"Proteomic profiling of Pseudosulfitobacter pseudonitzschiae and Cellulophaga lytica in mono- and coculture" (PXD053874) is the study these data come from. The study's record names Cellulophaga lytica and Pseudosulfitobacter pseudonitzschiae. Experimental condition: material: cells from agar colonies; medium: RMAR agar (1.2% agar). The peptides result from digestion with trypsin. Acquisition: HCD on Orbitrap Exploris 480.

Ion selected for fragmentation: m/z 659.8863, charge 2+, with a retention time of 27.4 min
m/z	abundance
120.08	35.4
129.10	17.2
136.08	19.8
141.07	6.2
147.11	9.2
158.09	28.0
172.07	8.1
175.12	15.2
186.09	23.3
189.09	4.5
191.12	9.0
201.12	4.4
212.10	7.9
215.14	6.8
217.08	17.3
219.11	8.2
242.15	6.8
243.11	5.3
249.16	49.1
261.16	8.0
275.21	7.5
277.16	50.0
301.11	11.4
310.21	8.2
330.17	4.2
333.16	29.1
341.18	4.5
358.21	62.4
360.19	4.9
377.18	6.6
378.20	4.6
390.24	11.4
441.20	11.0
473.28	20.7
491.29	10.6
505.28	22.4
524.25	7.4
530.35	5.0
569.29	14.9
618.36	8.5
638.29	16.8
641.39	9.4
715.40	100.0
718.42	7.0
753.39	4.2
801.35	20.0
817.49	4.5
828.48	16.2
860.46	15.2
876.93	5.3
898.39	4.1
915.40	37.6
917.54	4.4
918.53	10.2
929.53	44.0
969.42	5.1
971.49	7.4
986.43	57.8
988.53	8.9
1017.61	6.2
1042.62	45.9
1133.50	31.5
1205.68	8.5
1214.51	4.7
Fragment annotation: y1 +K = 147.11 | y2 +K = 275.21 | y6 = 715.40 | y7 +I = 828.48 | y9 +IT = 1042.62 | y10 +Y = 1205.68 | b2 +IY = 277.16 | b3 +I = 390.24 | b4 +T = 491.29 | b8 = 929.53 | y1-H2O = 129.10 | b4-H2O = 473.28 | a2 = 249.16 | internal IT = 215.14 | internal IPV = 310.21 | internal YIT-H2O = 360.19 | internal YIT = 378.20 | internal PVED = 441.20 | internal PVEDK = 569.29 | imm Y = 136.08
Putative IDs:
#1 IYITIPVEDKK (99%)
Elemental formula: C62H103N13O18
Theoretical neutral mass: 1317.7544 Da
Intensity explained: 43%
Source protein: histidine kinase (Celly_2659, F0R9Y1)
Location: 645-655
Observed mass: 1317.758 Da